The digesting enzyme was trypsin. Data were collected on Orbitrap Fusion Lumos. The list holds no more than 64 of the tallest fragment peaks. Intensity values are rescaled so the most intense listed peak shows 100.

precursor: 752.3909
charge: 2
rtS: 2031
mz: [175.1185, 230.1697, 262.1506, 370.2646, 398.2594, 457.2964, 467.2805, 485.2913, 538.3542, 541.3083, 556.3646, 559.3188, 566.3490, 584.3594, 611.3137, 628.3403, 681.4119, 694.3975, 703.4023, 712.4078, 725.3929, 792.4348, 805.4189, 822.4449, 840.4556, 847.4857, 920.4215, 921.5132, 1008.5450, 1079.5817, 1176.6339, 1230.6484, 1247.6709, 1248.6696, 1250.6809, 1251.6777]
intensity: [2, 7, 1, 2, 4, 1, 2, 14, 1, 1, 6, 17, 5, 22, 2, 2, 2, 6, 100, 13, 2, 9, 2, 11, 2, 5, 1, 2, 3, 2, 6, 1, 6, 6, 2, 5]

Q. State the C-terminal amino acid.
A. Arginine, written R.

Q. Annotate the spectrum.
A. 175.1185 -> y1+, 230.1697 -> tag ion, 262.1506 -> y2+, 370.2646 -> a2+, 398.2594 -> b2+, 457.2964 -> a3+, 467.2805 -> b3-H2O+, 485.2913 -> b3+, 541.3083 -> y5-H2O+, 556.3646 -> a4+, 559.3188 -> y5+, 566.3490 -> b4-H2O+, 584.3594 -> b4+, 628.3403 -> y6-H3PO4+, 681.4119 -> b5+, 703.4023 -> precursor-H3PO4++, 725.3929 -> y7-H3PO4+, 822.4449 -> y8-H3PO4+, 847.4857 -> b7-H3PO4+, 920.4215 -> y8+, 921.5132 -> y9-H3PO4+, 1008.5450 -> y10-H3PO4+, 1079.5817 -> y11-H3PO4+

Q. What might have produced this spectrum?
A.
1. (+229.16)-PASVPPS(+79.97)PSLSR [99%]

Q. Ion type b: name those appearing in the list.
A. b2, b3, b4 and b5.

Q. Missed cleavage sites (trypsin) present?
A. No, none.

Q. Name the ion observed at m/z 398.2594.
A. That peak, m/z 398.2594, is b2+: the first 2 residues (PA), charge 1+.

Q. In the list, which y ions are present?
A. y1, y2, y5 and y8.